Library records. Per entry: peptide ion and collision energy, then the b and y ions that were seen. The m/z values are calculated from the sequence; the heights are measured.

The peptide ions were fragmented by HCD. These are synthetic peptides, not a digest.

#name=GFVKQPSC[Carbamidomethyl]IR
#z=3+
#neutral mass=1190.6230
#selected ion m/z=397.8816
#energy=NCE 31
m/z	rel. int.	Annotation
175.119	0.17	y1
205.097	0.16	b2
288.203	0.08	y2
304.166	0.03	b3
316.663	0.09	y5++
432.261	0.01	b4
444.740	0.05	y7++
448.234	0.27	y3
494.274	0.01	y8++
535.266	0.22	y4
560.319	0.10	b5
632.318	1.00	y5
760.377	0.33	y6
END

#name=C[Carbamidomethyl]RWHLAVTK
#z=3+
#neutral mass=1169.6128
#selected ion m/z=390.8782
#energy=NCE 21
m/z	rel. int.	Annotation
147.113	0.32	y1
248.160	0.31	y2
266.179	0.11	y5++
317.139	0.03	b2
320.642	1.00	b4++
334.708	0.06	y6++
347.229	0.22	y3
377.184	0.67	b5++
412.703	0.88	b6++
418.266	0.80	y4
462.237	0.60	b7++
512.761	0.30	b8++
531.350	0.57	y5
640.277	0.74	b4
824.398	0.05	b6
END

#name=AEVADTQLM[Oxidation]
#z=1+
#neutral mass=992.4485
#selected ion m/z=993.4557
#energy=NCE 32
m/z	rel. int.	Annotation
166.053	0.69	y1
201.087	0.83	b2
279.137	1.00	y2
300.155	0.86	b3
371.193	0.29	b4
407.196	0.15	y3
486.219	0.28	b5
508.244	0.14	y4
587.267	0.33	b6
623.271	0.03	y5
694.308	0.04	y6
715.326	0.12	b7
793.376	0.03	y7
828.410	0.08	b8
END

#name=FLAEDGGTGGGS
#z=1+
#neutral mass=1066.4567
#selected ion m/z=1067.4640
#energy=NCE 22
m/z	rel. int.	Annotation
261.160	0.06	b2
277.114	0.03	y4
332.197	0.05	b3
378.162	0.10	y5
435.183	0.16	y6
461.239	0.10	b4
492.205	0.73	y7
576.266	0.27	b5
607.232	0.77	y8
633.288	0.23	b6
690.309	0.38	b7
736.274	0.61	y9
791.357	0.83	b8
807.312	1.00	y10
848.378	0.43	b9
905.400	0.56	b10
920.396	0.05	y11
962.421	0.56	b11
END

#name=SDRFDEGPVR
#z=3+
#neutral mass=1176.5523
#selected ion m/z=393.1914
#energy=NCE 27
m/z	rel. int.	Annotation
175.119	0.38	y1
180.087	0.02	b3++
186.124	0.49	y3++
203.066	0.07	b2
214.634	0.19	y4++
274.187	0.39	y2
311.135	0.14	b5++
359.167	0.17	b3
371.240	0.91	y3
375.656	0.03	b6++
404.167	0.02	b7++
428.262	1.00	y4
488.254	0.20	y8++
506.236	0.12	b4
545.767	0.26	y9++
557.304	0.23	y5
621.263	0.69	b5
672.331	0.06	y6
750.305	0.14	b6
807.327	0.13	b7
819.400	0.02	y7
END